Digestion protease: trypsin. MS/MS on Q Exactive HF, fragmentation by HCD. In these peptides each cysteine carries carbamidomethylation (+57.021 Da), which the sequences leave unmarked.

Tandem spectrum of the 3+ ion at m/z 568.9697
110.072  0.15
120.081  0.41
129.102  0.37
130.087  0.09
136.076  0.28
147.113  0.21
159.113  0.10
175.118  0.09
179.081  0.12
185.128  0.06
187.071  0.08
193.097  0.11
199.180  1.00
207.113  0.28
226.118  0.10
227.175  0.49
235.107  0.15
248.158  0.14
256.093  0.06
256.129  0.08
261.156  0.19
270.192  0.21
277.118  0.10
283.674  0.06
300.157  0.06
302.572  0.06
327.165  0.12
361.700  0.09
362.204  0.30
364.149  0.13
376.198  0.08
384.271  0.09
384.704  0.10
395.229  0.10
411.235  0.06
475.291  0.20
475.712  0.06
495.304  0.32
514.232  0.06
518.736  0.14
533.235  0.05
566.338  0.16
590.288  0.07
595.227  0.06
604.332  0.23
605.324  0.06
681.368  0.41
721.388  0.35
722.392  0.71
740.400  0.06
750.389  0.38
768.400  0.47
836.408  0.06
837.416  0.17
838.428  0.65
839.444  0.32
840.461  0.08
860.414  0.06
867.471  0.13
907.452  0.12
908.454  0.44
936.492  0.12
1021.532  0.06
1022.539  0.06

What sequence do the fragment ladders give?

The precursor has m/z 568.9697 and charge 3+, which gives a neutral mass of 1703.887 Da.

y series, read from the C-terminus, beginning at water plus a proton (19.018):
y1 147.113: +128.095 = K
y2 261.156: +114.043 = N
y3 362.204: +101.048 = T
y4 475.291: +113.087 = L/I
y5 604.332: +129.041 = E
y7 838.428: +234.096 = possibly A + Y, or F + S, or H + P (order not shown)
From: last y ion; to: whole peptide (MH+); difference: 866.47 = an unresolved gap

b series | from N-terminus | start H+ (1.007):
b2 270.192: +269.185 = possibly L/I + R (order not shown)
b4 495.304: +225.112 = possibly P + Q (order not shown)
b5 566.338: +71.034 = A
b6 681.368: +115.030 = D
b7 768.400: +87.032 = S
b8 867.471: +99.071 = V

Sequence with mass gaps: <269.185><225.112>ADSV<234.096>ELTNK. Mass does not tell L from I, so L stands for either.

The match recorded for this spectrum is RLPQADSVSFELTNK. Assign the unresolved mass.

269.185 Da is RL, whose residues add up to 269.185.
225.112 Da is PQ, whose residues add up to 225.111.
234.096 Da is SF, whose residues add up to 234.100.
Its calculated mass is 1703.884 Da, and the precursor gives 1703.887.

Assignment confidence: 99%
Interpreted peaks:
y1 147.113
y2 261.156
y3 362.204
y4 475.291
y5 604.332
y6++ 376.198
y7 838.428
b2 270.192
b4 495.304
b4++ 248.158
b5 566.338
b5++ 283.674
b6 681.368
b7 768.400
b7++ 384.704
b8 867.471
y1-H2O 129.102
y1-NH3 130.087
b3-H2O++ 175.118
b7-H2O 750.389
b9-H2O 936.492
a7 740.400
AD internal 187.071
SF-CO internal 207.113
PQ internal 226.118
SF internal 235.107
FE internal 277.118
SFE internal 364.149
Imm-F 120.081